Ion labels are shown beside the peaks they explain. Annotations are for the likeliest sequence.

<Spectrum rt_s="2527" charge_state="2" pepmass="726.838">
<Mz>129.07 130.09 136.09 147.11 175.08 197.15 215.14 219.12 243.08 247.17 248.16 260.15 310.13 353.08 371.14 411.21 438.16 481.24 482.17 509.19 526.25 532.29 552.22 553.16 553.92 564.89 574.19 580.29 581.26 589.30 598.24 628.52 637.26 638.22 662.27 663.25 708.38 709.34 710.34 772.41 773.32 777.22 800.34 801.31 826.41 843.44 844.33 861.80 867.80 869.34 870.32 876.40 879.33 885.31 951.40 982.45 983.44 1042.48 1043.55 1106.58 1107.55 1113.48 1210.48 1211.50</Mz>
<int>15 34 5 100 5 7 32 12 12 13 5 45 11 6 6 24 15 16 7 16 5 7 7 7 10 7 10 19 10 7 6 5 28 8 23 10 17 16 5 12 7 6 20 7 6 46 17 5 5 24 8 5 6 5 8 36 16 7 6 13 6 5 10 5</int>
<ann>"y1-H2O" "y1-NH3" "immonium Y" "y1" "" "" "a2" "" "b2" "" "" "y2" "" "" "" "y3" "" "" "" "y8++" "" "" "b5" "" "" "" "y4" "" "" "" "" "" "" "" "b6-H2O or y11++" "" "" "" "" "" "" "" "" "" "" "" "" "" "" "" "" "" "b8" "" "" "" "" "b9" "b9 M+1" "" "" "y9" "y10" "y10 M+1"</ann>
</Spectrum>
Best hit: ELPPDQAQYC(+47.98)IK
Match confidence: 90%
Molecular formula: C62H97N15O23S
Bonds covered: 8 of 11
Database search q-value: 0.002
Measured neutral mass: 1451.661 Da

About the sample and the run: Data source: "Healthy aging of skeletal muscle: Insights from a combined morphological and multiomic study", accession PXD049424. The biological source of the sample is Homo sapiens. The sample: material: skeletal muscle biopsy; clinical group: healthy (no neuromuscular disorder); extract: whole tissue protein lysate, tryptic digest. Peptides were produced with trypsin as the protease. The measurements used Orbitrap Fusion Lumos as the mass spectrometer and HCD for fragmentation. Fragment tolerance: 0.5 m/z.